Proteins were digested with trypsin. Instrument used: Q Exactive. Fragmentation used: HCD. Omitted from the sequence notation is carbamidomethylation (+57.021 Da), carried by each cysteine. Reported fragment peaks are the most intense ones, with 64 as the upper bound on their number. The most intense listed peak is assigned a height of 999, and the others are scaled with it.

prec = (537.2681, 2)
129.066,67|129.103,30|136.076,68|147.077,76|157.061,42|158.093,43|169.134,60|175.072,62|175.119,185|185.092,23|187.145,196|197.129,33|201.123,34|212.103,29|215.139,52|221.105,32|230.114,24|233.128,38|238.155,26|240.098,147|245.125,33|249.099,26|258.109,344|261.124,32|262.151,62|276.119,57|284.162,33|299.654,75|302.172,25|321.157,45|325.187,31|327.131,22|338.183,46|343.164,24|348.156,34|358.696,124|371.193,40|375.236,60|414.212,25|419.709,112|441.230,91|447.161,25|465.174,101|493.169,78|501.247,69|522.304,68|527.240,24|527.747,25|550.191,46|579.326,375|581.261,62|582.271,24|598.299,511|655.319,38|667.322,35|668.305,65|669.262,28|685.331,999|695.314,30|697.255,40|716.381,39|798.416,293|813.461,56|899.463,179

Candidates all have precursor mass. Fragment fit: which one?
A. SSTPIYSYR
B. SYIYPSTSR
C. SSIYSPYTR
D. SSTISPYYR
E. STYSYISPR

Choose D, SSTISPYYR.

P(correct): 99%
Peak assignments: 175.119 y_1+; 338.183 y_2+; 501.247 y_3+; 598.299 y_4+; 299.654 y_4++; 685.331 y_5+; 798.416 y_6+; 899.463 y_7+; 175.072 b_2+; 276.119 b_3+; 158.093 y_1-NH3+; 321.157 y_2-NH3+; 667.322 y_5-H2O+; 668.305 y_5-NH3+; 441.230 y_7-H2O++; 157.061 b_2-H2O+; 258.109 b_3-H2O+; 371.193 b_4-H2O+; 147.077 a_2+; 185.092 internal SP; 187.145 internal TI-CO; 197.129 internal TI-H2O; 201.123 internal IS; 215.139 internal TI; 233.128 internal PY-CO; 261.124 internal PY; 284.162 internal STI-H2O; 302.172 internal STI; 348.156 internal SPY; 136.076 imm Y